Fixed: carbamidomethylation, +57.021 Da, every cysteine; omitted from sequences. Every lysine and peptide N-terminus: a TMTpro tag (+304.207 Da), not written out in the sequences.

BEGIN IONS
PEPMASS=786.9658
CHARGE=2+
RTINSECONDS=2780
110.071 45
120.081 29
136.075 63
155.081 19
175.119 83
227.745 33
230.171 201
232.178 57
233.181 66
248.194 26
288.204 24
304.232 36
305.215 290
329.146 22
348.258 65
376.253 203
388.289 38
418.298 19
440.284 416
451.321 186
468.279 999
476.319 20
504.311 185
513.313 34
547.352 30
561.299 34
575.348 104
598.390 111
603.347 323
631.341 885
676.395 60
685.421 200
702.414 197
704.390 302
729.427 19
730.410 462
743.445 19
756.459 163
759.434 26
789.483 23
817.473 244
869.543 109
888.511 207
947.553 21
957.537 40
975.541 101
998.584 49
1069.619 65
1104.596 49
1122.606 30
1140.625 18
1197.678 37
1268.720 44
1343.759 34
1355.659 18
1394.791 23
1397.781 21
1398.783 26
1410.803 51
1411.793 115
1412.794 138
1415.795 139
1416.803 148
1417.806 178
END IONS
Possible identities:
- AQAELASFK [very high, 99%]
Mods: only the fixed ones
Elemental formula: C59[13C]14H119N13[15N]4O20
Calculated mass: 1571.9168 Da
Matched intensity: 37%
Protein: Golgin subfamily B member 1 (GOLGB1, Q14789)
Measured neutral mass: 1571.917 Da
Ions assigned: b4 at 704.390, intact tag at 305.215, b5 at 817.473, b6 at 888.511, b1 at 376.253, y3 at 685.421, y1 at 451.321, b2 at 504.311, y4 at 756.459, y2 at 598.390, y5 at 869.543, b3 at 575.348, b7 at 975.541, a1 at 348.258, y7 at 1069.619, a4 at 676.395, y6 at 998.584, b8-H2O at 1104.596, b7-H2O at 957.537, y8 at 1197.678, b8 at 1122.606, a3 at 547.352, imm(F) at 120.081, a5 at 789.483, int. QAE at 329.146, a7 at 947.553, a2 at 476.319

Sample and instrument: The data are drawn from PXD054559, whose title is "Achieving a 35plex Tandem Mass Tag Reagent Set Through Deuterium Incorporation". The origin of the sample is Homo sapiens. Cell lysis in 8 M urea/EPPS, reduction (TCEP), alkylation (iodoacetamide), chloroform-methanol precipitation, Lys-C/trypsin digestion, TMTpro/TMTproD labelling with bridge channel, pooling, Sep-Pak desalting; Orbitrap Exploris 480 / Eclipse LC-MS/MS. Recorded for this sample: material: cells. Digestion was done with trypsin. Fragmentation was carried out by HCD.